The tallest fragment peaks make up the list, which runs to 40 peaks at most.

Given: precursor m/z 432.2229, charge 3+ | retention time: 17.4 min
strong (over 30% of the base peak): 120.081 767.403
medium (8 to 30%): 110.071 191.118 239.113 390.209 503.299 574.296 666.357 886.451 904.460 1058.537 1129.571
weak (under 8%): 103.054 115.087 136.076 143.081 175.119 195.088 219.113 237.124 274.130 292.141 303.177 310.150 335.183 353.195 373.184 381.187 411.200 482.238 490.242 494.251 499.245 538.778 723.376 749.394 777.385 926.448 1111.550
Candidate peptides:
#1 FAATHTYLSQR	99%
Calculated mass: 1293.6466 Da
Precursor mass error: +0.2 ppm
Share of listed intensity explained: 91%
Bond coverage: 8 of 10
Species: Sordaria macrospora
Precursor neutral mass: 1293.647 Da
Residues the ladder does not order: A3-T4, Y7-L8
Interpreted peaks: 120.081 (immonium F) | 767.403 (y6) | 886.451 (y7-H2O) | 904.460 (y7) | 666.357 (y5) | 191.118 (a2) | 110.071 (immonium H) | 1129.571 (y10-H2O) | 239.113 (int TH) | 574.296 (y10 2+) | 1058.537 (y9-H2O) | 390.209 (y3) | 219.113 (b2) | 494.251 (y8-H2O 2+) | 538.778 (y9 2+) | 175.119 (y1) | 749.394 (y6-H2O) | 310.150 (int ATH) | 143.081 (int AA) | 373.184 (b4-H2O) | 136.076 (immonium Y) | 303.177 (y2) | 381.187 (int AATH) | 292.141 (int ATH-H2O) | 411.200 (int ATHT) | 115.087 (int AA-CO)

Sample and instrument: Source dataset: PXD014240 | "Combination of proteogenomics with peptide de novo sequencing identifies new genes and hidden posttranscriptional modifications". The sample material stems from Sordaria macrospora. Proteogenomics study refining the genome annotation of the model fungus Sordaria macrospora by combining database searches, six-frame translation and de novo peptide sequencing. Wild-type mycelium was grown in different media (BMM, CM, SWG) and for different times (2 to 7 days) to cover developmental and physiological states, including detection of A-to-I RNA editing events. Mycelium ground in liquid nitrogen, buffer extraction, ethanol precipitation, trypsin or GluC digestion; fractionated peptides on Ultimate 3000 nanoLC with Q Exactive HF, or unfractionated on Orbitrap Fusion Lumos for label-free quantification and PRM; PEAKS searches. Proteins were proteolysed with trypsin.